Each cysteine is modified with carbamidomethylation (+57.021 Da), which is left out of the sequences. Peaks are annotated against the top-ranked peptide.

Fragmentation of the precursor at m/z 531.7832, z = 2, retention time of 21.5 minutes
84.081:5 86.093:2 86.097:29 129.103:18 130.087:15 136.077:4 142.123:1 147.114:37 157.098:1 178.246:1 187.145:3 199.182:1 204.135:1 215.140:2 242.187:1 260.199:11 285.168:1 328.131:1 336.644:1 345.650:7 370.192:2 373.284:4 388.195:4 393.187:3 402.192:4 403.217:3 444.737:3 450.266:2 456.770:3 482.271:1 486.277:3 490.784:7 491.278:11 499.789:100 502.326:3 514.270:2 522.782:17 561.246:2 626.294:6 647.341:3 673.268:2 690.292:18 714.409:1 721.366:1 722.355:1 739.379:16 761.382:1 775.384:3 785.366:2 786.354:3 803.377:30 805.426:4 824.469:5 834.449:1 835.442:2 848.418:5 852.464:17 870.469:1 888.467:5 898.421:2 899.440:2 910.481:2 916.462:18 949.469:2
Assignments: y1 (147.114) | y2 (260.199) | y3 (373.284) | y4 (502.326) | b2 (285.168) | b4 (561.246) | b5 (690.292) | b5(2+) (345.650) | b6 (803.377) | b6(2+) (402.192) | b7 (916.462) | y1-H2O (129.103) | y1-NH3 (130.087) | y2-H2O (242.187) | y6-CH4SO (714.409) | y6-NH3 (761.382) | b5-CH4SO (626.294) | b5-NH3 (673.268) | b5-H2O(2+) (336.644) | b6-CH4SO (739.379) | b6-H2O (785.366) | b6-NH3 (786.354) | b6-H2O(2+) (393.187) | b7-CH4SO (852.464) | b7-NH3 (899.440) | a6 (775.384) | a7 (888.467) | precursor-CH4SO(2+) (499.789) | precursor-H2O(2+) (522.782) | imm(K-NH3) (84.081) | imm(L/I) (86.097)
Peptide call: QRM[Oxidation]EELIK (confident)
Molecular formula: C44H79N13O15S; Monoisotopic mass: 1061.5539 Da; Error: -2.0 ppm; Matched intensity: 82%; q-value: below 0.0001; Neutral mass: 1061.552 Da; Stretches of unproven order: Q1-R2, M3-E4

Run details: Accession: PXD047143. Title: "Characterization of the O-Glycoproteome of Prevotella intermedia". In terms of species, the sample is from Prevotella intermedia ATCC 25611 = DSM 20706. Sample details: strain: ATCC 25611. Cleavage enzyme: trypsin. The mass spectrometer used for acquisition was Orbitrap Fusion Lumos.